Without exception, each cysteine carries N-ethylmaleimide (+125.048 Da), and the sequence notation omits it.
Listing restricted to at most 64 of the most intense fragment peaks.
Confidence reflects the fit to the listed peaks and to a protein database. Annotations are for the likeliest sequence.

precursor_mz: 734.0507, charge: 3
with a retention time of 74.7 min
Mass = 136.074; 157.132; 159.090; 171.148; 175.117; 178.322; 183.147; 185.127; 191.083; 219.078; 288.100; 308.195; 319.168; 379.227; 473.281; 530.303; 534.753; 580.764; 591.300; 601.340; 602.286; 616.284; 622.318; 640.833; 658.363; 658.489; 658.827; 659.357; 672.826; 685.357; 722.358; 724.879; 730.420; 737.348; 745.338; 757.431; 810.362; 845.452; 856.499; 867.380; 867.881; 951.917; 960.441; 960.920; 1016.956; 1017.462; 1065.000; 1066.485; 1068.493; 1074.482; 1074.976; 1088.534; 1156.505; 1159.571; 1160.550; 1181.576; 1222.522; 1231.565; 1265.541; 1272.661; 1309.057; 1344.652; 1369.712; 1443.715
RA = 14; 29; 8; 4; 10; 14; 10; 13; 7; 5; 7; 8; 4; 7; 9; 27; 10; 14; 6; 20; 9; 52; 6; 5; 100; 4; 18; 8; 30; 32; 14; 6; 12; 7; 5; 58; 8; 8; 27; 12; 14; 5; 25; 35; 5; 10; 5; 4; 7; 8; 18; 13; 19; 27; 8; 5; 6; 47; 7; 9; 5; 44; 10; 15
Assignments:
mz,ion
175.117,y1 +R
473.281,y5
530.303,y6 +G
601.340,y7 +A
658.363,y8 +G
757.431,y9 +V
856.499,y10 +V
580.764,b9(2+)
1231.565,b10 +A
616.284,b10(2+)
1344.652,b11 +I
672.826,b11(2+)
1443.715,b12 +V
722.358,b12(2+)
157.132,internal AI-CO
185.127,internal AI
136.074,imm Y
Sequences that fit:
1) YPLIEHEYDAIVVGAGGAGLR (90%)
PTMs: none
Molecular formula: C100H154N26O30
Monoisotopic mass: 2199.1324 Da
Explained intensity: 53%
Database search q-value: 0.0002

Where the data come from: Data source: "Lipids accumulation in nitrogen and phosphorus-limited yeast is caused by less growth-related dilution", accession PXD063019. Organisms in this study: Yarrowia lipolytica and Rhodotorula toruloides. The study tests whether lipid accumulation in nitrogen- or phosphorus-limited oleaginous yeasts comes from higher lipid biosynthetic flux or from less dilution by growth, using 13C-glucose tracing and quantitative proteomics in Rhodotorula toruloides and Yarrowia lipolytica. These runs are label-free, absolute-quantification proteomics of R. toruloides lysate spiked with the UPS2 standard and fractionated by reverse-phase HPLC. Proteins were proteolysed with trypsin. Peptide fragmentation: HCD.